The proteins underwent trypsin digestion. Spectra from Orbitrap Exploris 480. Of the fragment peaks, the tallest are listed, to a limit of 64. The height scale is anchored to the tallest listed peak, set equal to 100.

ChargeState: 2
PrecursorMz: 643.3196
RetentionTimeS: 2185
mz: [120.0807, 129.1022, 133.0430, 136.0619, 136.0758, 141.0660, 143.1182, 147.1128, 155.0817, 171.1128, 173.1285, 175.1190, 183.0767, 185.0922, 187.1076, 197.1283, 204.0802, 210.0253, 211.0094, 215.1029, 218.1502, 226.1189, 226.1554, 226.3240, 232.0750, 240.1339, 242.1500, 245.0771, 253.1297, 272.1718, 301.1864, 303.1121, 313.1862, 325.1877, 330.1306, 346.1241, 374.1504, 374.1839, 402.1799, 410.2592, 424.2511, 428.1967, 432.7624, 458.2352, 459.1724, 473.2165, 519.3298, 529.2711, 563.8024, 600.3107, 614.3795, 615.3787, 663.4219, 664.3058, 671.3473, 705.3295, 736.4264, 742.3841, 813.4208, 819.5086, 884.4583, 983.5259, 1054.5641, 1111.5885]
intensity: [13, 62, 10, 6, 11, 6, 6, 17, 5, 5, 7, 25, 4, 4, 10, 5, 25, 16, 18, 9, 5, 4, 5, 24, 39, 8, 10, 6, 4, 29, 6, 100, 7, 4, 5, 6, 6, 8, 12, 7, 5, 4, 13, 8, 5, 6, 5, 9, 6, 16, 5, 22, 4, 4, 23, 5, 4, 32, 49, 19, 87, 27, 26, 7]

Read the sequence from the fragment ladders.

At charge 2+, a precursor m/z of 643.3196 gives a neutral mass of 1284.625 Da.

In the y series, reading runs from the C-terminus and begins at water plus a proton (19.018):
y1 175.1190: +156.1012 = R
y2 272.1718: +97.0528 = P
y(n) 458.2352: +186.0634 = a gap that could be W, or A + D, or E + G
y(n) 529.2711: +71.0359 = A
y(n) 600.3107: +71.0396 = A
y(n) 671.3473: +71.0366 = A
y(n) 742.3841: +71.0368 = A
y(n) 813.4208: +71.0367 = A
y(n) 884.4583: +71.0375 = A
y(n) 983.5259: +99.0676 = V
y(n) 1054.5641: +71.0382 = A
Delta (MH+ - last y): 231.07 = a gap that could be A + C(+57.02)

Reading the b ions from the N-terminus, with a proton (1.007) as the start:
b2 232.0750: +231.0677 = a gap that could be A + C(+57.02)
b3 303.1121: +71.0371 = A
b4 402.1799: +99.0678 = V
b5 473.2165: +71.0366 = A

These singly charged ions give only part of the sequence: [231.0677 Da]AVAAAAAA[186.0634 Da]PR.

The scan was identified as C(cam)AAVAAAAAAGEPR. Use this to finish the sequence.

Gap 231.0677 -> C(cam)A (231.068)
Gap 186.0634 -> GE (186.064)
Its calculated mass is 1284.624 Da, and the precursor gives 1284.625.

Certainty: 99%
Matched peaks:
mz,ion
133.0430,a1
143.1182,int AV-CO
171.1128,int AV
175.1190,y1
204.0802,a2
232.0750,b2
242.1500,int AAV
272.1718,y2
303.1121,b3
313.1862,int AAVA
374.1839,a4
402.1799,b4
458.2352,y4
473.2165,b5
529.2711,y5
600.3107,y6
671.3473,y7
742.3841,y8
813.4208,y9
884.4583,y10
983.5259,y11
1054.5641,y12